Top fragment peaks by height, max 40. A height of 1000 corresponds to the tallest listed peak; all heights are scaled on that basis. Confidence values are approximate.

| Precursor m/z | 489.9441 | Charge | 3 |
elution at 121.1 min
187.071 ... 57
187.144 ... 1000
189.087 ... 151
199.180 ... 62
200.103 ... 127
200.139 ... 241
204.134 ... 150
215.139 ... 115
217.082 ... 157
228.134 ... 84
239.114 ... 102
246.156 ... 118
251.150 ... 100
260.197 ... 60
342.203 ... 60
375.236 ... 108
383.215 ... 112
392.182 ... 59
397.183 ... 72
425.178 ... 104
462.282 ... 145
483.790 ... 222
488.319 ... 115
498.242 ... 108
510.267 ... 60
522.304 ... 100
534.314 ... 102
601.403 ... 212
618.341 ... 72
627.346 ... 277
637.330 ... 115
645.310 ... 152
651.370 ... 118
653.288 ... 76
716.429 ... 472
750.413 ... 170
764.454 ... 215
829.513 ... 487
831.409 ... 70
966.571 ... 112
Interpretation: TLGETHLDIIISR (99%)
PTMs: none
Calculated mass: 1466.8093 Da
Backbone bonds with an ion: 8 of 12
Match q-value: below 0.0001
Species: Chlorobaculum tepidum
Measured neutral mass: 1466.810 Da
Order not fixed by the main ion series: T1-L2, G3-E4, I11-R13
Fragment annotation: y(3) = 375.24, y(4) = 488.32, y(5) = 601.40, y(6) = 716.43, y(7) = 829.51, y(8) = 966.57, y(8)^2 = 483.79, y(9)^2 = 534.31, y(11)^2 = 627.35, b(2) = 215.14, y(11)-H2O^2 = 618.34, a(2) = 187.14, internal GE = 187.07, internal TH = 239.11, internal HL = 251.15, internal LDI = 342.20, internal GETH = 425.18
Probable co-eluting peptide: KFVYVSVFDAHR (3+, m/z 489.93): y(3) = 383.22, y(4) = 498.24, y(5) = 645.31, y(7) = 831.41

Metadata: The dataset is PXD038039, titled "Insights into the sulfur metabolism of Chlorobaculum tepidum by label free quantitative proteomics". Source organism: Chlorobaculum tepidum TLS. Experimental condition: material: whole cell lysate; time: 20 hours post incubation. Enzymatic digestion was performed using trypsin. Tandem mass spectra were obtained by HCD.